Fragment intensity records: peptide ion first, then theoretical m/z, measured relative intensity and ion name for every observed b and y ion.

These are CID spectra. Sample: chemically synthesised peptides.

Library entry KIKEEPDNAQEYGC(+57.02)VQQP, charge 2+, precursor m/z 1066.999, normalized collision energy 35
{370.28, 20} b3
{471.26, 10} y4
{499.32, 20} b4
{628.37, 70} b5
{688.31, 20} y6
{840.45, 140} b7
{851.37, 40} y7
{881.41, 40} b15(2+)
{945.44, 190} b16(2+)
{954.49, 130} b8
{980.41, 20} y8
{1002.95, 770} y17(2+)
{1009.47, 1000} b17(2+)
{1025.53, 60} b9
{1108.47, 10} y9
{1153.58, 70} b10
{1179.51, 20} y10
{1282.63, 100} b11
{1293.55, 40} y11
{1445.69, 80} b12
{1502.71, 20} b13
{1505.63, 70} y13
{1662.74, 30} b14
{1761.81, 60} b15
{1763.72, 10} y15
{1889.87, 40} b16

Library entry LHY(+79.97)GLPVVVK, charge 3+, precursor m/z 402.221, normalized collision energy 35
{147.11, 20} y1
{246.18, 20} y2
{271.19, 1000} y5(2+)
{332.65, 220} b5(2+)
{345.25, 130} y3
{381.17, 110} b6(2+)
{430.71, 50} b7(2+)
{444.32, 80} y4
{480.24, 20} b8(2+)
{529.78, 10} b9(2+)
{541.37, 340} y5
{551.20, 60} b4
{664.29, 380} b5

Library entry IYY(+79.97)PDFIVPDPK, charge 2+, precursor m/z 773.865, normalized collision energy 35
{244.17, 240} y2
{277.15, 80} b2
{359.19, 60} y3
{408.24, 30} y7(2+)
{456.25, 440} y4
{465.75, 20} y8(2+)
{514.28, 180} y9(2+)
{520.18, 600} b3
{555.31, 200} y5
{617.24, 40} b4
{635.79, 130} y10(2+)
{668.40, 150} y6
{717.32, 350} y11(2+)
{732.26, 220} b5
{815.47, 110} y7
{879.33, 130} b6
{930.49, 80} y8
{992.42, 210} b7
{1027.55, 1000} y9
{1091.48, 510} b8
{1188.54, 20} b9
{1270.58, 250} y10
{1303.56, 540} b10
{1400.62, 50} b11
{1433.64, 10} y11

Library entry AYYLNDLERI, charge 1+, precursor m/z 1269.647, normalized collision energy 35
{398.17, 53} b3
{417.25, 316} y3
{530.33, 1000} y4
{645.36, 158} y5
{759.40, 53} y6
{1035.55, 158} y8
{1138.55, 684} b9

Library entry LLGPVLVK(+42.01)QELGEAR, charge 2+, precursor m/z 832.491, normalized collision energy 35
{246.16, 70} y2
{284.20, 10} b3
{375.20, 90} y3
{381.25, 20} b4
{431.79, 20} b8(2+)
{432.22, 300} y4
{480.32, 160} b5
{486.76, 30} y8(2+)
{536.29, 10} y9(2+)
{545.30, 250} y5
{560.34, 20} b10(2+)
{593.40, 240} b6
{616.88, 20} b11(2+)
{642.37, 20} y11(2+)
{645.40, 10} b12(2+)
{674.35, 310} y6
{690.90, 460} y12(2+)
{692.47, 240} b7
{719.41, 860} y13(2+)
{745.43, 20} b14(2+)
{775.95, 170} y14(2+)
{802.41, 550} y7
{862.58, 130} b8
{972.51, 1000} y8
{990.63, 120} b9
{1071.58, 800} y9
{1119.68, 130} b10
{1184.66, 550} y10
{1232.76, 180} b11
{1283.73, 50} y11
{1289.78, 50} b12
{1380.78, 50} y12
{1418.83, 150} b13
{1437.81, 170} y13
{1489.86, 80} b14

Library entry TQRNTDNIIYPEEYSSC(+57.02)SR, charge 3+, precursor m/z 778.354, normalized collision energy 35
{422.18, 87} y3
{472.23, 130} b8(2+)
{509.21, 130} y4
{528.78, 217} b9(2+)
{557.73, 1000} y9(2+)
{596.25, 217} y5
{601.31, 304} b5
{610.31, 522} b10(2+)
{639.26, 391} y10(2+)
{695.80, 87} y11(2+)
{716.33, 43} b6
{723.35, 87} b12(2+)
{752.34, 43} y12(2+)
{759.31, 174} y6
{830.38, 43} b7
{869.41, 130} b14(2+)
{888.35, 87} y7
{912.92, 174} b15(2+)
{943.46, 130} b8
{956.44, 43} b16(2+)
{1017.39, 43} y8
{1036.45, 87} b17(2+)
{1056.54, 391} b9
{1114.45, 782} y9
{1116.50, 87} y18(2+)
{1219.61, 391} b10
{1277.51, 261} y10

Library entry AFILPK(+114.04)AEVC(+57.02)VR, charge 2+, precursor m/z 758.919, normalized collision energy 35
{219.11, 20} b2
{332.20, 150} b3
{434.22, 50} y3
{445.28, 70} b4
{488.26, 20} y7(2+)
{533.29, 60} y4
{536.78, 1000} y8(2+)
{542.33, 20} b5
{593.32, 650} y9(2+)
{649.87, 70} y10(2+)
{662.33, 70} y5
{671.86, 30} b11(2+)
{723.40, 40} y11(2+)
{733.37, 100} y6
{784.47, 20} b6
{855.51, 30} b7
{975.50, 30} y7
{984.55, 20} b8
{1072.56, 470} y8
{1083.62, 20} b9
{1185.64, 50} y9
{1342.72, 30} b11